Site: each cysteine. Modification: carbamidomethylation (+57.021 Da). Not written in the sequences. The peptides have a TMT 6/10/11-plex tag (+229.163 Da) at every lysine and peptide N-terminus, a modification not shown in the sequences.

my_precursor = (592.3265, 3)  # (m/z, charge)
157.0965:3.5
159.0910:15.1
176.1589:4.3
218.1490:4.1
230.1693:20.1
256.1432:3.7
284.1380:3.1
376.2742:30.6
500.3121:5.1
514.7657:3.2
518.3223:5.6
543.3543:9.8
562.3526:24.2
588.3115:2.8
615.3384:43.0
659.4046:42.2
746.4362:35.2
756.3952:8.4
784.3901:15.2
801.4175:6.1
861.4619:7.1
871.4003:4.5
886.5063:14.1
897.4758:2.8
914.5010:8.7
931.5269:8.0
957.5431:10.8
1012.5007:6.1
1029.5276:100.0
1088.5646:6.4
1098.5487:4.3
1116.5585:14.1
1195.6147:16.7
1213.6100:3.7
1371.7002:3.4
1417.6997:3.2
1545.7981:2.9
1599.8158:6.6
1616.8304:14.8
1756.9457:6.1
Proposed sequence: NRDWLDSPWK
Conf.: firm
Lower-ranked matches: none in contention
Mods: only the fixed ones
Chemical formula: C76[13C]8H125N19[15N]2O21
Monoisotopic mass: 1773.9568 Da
Precursor error: +0.5 ppm
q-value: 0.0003
Protein's organism: Nematostella vectensis
Neutral mass: 1773.958 Da
Ion assignments: 159.0910 imm. W, 230.1693 cleaved tag, 256.1432 internal PW-28, 284.1380 internal PW, 376.2742 y1, 500.3121 b2, 562.3526 y2, 615.3384 b3, 659.4046 y3, 746.4362 y4, 784.3901 b4-17, 801.4175 b4, 861.4619 y5, 886.5063 a5, 897.4758 b5-17, 914.5010 b5, 1012.5007 b6-17, 1029.5276 b6, 1088.5646 a7, 1098.5487 b7-18, 1116.5585 b7, 1213.6100 b8

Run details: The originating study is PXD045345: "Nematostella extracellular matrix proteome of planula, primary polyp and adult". Sample species: Nematostella vectensis. Recorded for this sample: material: decellularized mesoglea (extracellular matrix). Protease used: trypsin. The spectra were recorded on Q Exactive.